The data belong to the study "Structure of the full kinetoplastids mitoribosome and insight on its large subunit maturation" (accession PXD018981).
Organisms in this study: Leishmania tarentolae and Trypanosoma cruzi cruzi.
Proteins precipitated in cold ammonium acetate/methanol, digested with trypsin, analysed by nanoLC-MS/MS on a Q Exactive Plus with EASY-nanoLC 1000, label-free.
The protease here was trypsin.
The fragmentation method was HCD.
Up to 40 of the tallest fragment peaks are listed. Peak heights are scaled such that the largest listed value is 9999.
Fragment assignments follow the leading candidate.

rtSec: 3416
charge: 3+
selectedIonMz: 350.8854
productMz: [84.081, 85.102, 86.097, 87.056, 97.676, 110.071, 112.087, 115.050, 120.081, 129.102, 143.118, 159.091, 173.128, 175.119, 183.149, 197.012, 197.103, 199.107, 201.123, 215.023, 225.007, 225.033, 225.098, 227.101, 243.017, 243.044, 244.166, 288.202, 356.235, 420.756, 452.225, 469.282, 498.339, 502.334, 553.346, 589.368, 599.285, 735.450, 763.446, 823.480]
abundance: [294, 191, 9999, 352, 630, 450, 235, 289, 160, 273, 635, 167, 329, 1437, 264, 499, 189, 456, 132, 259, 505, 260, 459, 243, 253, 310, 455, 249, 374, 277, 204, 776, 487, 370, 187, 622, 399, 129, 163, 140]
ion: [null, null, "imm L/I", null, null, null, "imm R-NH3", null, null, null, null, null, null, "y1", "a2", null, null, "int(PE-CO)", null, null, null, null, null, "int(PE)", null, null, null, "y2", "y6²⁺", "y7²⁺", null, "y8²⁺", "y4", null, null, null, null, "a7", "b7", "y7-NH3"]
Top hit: LPEGRPLLR
Estimated confidence: 99%
Other contenders: n/a
Elemental formula: C47H83N15O12
Bond coverage: 6 of 8
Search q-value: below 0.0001